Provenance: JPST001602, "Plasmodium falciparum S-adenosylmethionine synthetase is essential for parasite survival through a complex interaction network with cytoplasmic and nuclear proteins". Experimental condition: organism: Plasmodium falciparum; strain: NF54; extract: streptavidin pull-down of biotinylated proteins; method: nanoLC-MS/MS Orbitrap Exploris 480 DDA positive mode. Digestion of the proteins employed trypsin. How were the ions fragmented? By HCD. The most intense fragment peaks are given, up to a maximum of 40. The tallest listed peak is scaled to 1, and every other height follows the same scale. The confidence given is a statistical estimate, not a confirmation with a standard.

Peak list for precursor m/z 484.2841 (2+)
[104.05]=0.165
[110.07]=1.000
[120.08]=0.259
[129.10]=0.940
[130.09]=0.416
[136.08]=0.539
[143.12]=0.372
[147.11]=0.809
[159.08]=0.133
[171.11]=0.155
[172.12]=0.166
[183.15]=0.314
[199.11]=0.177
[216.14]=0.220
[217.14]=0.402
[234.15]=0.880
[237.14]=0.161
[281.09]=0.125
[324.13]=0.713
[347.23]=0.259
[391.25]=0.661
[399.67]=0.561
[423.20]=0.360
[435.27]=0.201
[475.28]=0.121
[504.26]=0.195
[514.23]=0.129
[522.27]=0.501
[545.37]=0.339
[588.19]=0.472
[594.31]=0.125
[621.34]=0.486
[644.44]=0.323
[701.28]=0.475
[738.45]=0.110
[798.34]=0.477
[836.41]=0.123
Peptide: ADHVVVISK (99%)
Mods: none | Monoisotopic mass: 966.5498 Da | Matched intensity: 63% | Bond coverage: 7 of 8 | Peptide ends: one end was not made by the enzyme | Order taken from the database: A1-D2
Peak identities: 147.11: y1, 234.15: y2, 347.23: y3, 545.37: y5, 644.44: y6, 391.25: y7++, 324.13: b3, 423.20: b4, 522.27: b5, 621.34: b6, 129.10: y1-H2O, 130.09: y1-NH3, 216.14: y2-H2O, 504.26: b5-H2O, 159.08: a2, 475.28: precursor-H2O++, 237.14: HV internal, 435.27: HVVV internal, 110.07: immonium H